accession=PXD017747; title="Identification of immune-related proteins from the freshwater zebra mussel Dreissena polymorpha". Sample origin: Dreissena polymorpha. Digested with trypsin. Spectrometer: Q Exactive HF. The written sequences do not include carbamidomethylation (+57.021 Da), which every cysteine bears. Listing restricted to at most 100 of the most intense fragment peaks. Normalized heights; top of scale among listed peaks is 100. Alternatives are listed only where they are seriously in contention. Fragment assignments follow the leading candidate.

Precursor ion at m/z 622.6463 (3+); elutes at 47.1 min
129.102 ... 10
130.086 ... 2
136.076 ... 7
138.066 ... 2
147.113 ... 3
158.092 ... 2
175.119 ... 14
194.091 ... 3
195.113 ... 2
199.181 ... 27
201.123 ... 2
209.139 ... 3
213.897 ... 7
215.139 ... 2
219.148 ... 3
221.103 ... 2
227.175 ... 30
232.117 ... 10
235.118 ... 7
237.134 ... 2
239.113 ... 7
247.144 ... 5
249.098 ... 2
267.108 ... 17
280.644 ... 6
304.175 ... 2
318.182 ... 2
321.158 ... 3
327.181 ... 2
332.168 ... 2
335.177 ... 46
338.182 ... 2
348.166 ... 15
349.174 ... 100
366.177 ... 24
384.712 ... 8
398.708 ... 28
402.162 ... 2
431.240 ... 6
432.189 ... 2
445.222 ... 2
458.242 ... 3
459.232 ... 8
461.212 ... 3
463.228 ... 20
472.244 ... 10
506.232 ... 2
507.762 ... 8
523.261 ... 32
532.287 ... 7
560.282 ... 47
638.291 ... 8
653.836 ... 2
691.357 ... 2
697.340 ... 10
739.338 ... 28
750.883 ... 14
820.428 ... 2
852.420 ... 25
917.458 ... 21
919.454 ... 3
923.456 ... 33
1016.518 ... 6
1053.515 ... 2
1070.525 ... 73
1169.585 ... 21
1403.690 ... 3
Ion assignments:
175.119 y1 +R
338.182 y2 +Y
523.261 y4 +NA
638.291 y5 +D
739.338 y6 +T
852.420 y7 +I
923.456 y8 +A
1070.525 y9 +F
1169.585 y10 +V
653.836 y11^2 +H
750.883 y13^2 +PP
267.108 b2 +HE
366.177 b3 +V
463.228 b4 +P
232.117 b4^2
560.282 b5 +P
280.644 b5^2
697.340 b6 +H
349.174 b6^2
398.708 b7^2 +V
472.244 b8^2 +F
507.762 b9^2 +A
158.092 y1-17
321.158 y2-17
506.232 y4-17
249.098 b2-18
348.166 b3-18
445.222 b4-18
239.113 a2
532.287 a5
195.113 int(PP)
209.139 int(HV-28)
215.139 int(IT)
219.148 int(VF-28)
235.118 int(PH)
237.134 int(HV)
247.144 int(VF)
318.182 int(VFA)
402.162 int(TDNA)
431.240 int(VPPH)
136.076 Imm-Y
Best hit: HEVPPHVFAITDNAYR
Confidence: 0.99
Alternative assignments: none in contention
PTMs: none
Formula: C85H124N24O24
Monoisotopic mass: 1864.9220 Da
Mass error: -2.7 ppm
Bond coverage: 13 of 15
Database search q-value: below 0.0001
Source protein: Myosin motor domain-containing protein (DPMN_026642, A0A9D4RDQ0)
Residues whose order the peaks leave open: H1-E2, N13-A14